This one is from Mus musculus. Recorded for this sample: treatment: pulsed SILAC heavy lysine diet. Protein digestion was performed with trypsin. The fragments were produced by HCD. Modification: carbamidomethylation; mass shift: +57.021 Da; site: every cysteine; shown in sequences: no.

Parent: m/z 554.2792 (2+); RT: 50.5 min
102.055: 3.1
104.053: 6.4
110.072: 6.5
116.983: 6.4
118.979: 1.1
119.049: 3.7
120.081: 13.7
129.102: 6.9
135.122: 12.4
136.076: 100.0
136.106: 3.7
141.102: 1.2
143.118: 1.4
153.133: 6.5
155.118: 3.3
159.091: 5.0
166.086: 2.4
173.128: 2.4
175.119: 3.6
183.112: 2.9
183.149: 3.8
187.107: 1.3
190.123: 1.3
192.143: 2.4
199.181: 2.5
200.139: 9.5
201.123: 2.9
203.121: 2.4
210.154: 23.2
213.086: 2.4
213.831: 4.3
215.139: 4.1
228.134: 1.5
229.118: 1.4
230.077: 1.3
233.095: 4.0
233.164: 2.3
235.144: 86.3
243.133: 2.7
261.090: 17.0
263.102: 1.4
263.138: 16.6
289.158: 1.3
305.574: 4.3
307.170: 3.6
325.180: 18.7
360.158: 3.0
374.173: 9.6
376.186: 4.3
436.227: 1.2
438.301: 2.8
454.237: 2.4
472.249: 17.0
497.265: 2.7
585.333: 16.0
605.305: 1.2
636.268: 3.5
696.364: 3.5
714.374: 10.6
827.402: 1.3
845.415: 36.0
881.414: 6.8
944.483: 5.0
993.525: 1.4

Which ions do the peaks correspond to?
immonium E 102.055
immonium M 104.053
immonium F 120.081
y_1-H2O 135.122
immonium Y 136.076
y_1-NH3 136.106
y_1 153.133
y_2-H2O 192.143
y_2 210.154
int EL-CO 215.139
int ME-CO 233.095
a_2 235.144
int EL 243.133
int ME 261.090
int FD 263.102
b_2 263.138
y_3-H2O 307.170
y_3 325.180
int VME 360.158
int MEL 374.173
int LFD 376.186
y_4-H2O 454.237
y_4 472.249
y_5 585.333
y_6-H2O 696.364
y_6 714.374
y_7-H2O 827.402
y_7 845.415
y_8 944.483

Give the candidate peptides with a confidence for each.
YVMELFDGK(+6) [0.99]

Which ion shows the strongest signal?
Identity of m/z 136.076: immonium Y - the immonium ion of tyrosine.

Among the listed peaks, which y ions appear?
y1, y2, y3, y4, y5, y6, y7 and y8.